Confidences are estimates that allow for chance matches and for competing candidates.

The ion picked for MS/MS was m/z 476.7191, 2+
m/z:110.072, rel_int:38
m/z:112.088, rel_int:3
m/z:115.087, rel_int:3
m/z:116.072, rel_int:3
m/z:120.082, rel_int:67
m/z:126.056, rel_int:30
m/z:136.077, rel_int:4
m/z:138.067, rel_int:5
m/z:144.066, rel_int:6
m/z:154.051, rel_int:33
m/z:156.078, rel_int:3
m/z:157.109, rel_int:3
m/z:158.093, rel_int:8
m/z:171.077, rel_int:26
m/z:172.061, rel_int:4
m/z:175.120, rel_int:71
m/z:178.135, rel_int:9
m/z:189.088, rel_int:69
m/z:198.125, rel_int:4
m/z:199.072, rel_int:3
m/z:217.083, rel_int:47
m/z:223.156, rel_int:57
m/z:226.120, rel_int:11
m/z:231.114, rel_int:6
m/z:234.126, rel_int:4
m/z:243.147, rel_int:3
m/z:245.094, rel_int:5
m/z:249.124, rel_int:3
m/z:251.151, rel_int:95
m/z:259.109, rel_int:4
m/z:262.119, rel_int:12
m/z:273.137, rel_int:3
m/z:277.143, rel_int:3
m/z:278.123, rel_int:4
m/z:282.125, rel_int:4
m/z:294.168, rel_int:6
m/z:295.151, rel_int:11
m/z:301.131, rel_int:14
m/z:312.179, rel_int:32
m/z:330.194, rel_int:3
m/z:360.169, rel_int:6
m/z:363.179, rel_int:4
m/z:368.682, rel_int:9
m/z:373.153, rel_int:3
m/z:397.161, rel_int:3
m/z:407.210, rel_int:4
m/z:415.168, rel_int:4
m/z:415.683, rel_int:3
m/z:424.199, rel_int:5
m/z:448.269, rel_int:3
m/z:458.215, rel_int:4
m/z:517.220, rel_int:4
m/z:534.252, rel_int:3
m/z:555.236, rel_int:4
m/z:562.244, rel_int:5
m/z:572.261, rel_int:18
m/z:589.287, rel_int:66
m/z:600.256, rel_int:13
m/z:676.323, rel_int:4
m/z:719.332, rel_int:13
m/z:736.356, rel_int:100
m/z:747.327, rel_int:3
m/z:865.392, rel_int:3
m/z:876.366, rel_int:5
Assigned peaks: y1 +R = 175.120; y2 +H = 312.179; y4 +NY = 589.287; y5 +F = 736.356; y5++ = 368.682; y6 +E = 865.392; b2 +SE = 217.083; y1-H2O = 157.109; y1-NH3 = 158.093; y2-H2O = 294.168; y3-NH3 = 458.215; y4-NH3 = 572.261; y5-NH3 = 719.332; y5-NH3++ = 360.169; y6-H2O++ = 424.199; b2-H2O = 199.072; a2 = 189.088; internal FN-CO = 234.126; internal FN = 262.119; internal YH-CO = 273.137; internal YH = 301.131; internal FNYH = 562.244; immonium H = 110.072; immonium R-NH3 = 112.088; immonium F = 120.082; immonium Y = 136.077
Leading candidate: SEFNYHR
Estimated probability: 0.98
Calculated monoisotopic mass: 951.4199 Da | Share of listed intensity explained: 61% | Precursor neutral mass: 951.424 Da

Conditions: organism=Homo sapiens. The spectra were recorded with HCD fragmentation.